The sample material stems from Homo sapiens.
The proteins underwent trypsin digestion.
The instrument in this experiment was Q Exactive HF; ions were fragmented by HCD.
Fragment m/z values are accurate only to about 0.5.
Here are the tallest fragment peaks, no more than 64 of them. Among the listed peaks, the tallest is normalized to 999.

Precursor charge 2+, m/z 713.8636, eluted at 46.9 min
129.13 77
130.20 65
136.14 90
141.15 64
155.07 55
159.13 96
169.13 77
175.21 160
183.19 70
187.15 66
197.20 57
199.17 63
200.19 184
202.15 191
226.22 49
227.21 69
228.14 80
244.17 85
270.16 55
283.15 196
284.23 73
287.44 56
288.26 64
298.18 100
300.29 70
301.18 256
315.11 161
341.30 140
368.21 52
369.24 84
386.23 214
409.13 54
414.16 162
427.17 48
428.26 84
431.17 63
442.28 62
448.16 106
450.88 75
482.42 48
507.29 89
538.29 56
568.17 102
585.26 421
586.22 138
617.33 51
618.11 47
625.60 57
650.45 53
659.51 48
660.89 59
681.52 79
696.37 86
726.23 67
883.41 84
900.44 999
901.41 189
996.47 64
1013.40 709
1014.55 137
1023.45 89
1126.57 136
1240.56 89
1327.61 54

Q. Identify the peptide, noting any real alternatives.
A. VSNILWEHC[Carbamidomethyl]IR (99%)

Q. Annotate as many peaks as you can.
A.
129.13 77 unassigned
130.20 65 unassigned
136.14 90 unassigned
141.15 64 unassigned
155.07 55 unassigned
159.13 96 unassigned
169.13 77 b2-H2O
175.21 160 y1
183.19 70 unassigned
187.15 66 b2
197.20 57 unassigned
199.17 63 unassigned
200.19 184 unassigned
202.15 191 unassigned
226.22 49 unassigned
227.21 69 unassigned
228.14 80 unassigned
244.17 85 unassigned
270.16 55 y2-H2O
283.15 196 b3-H2O
284.23 73 unassigned
287.44 56 unassigned
288.26 64 y2
298.18 100 unassigned
300.29 70 unassigned
301.18 256 b3
315.11 161 unassigned
341.30 140 unassigned
368.21 52 unassigned
369.24 84 unassigned
386.23 214 a4
409.13 54 unassigned
414.16 162 b4
427.17 48 unassigned
428.26 84 unassigned
431.17 63 y3-NH3
442.28 62 unassigned
448.16 106 y3
450.88 75 y6^2+
482.42 48 unassigned
507.29 89 y7^2+
538.29 56 unassigned
568.17 102 y4-NH3
585.26 421 y4
586.22 138 y4 M+1
617.33 51 unassigned
618.11 47 unassigned
625.60 57 unassigned
650.45 53 unassigned
659.51 48 unassigned
660.89 59 unassigned
681.52 79 unassigned
696.37 86 b6-NH3
726.23 67 unassigned
883.41 84 y6-NH3
900.44 999 y6
901.41 189 y6 M+1
996.47 64 y7-NH3
1013.40 709 y7
1014.55 137 y7 M+1
1023.45 89 unassigned
1126.57 136 y8
1240.56 89 y9
1327.61 54 y10

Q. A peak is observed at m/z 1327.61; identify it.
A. That's y10 at m/z 1327.61, in other words the last 10 residues (SNILWEHCIR), charge 1+.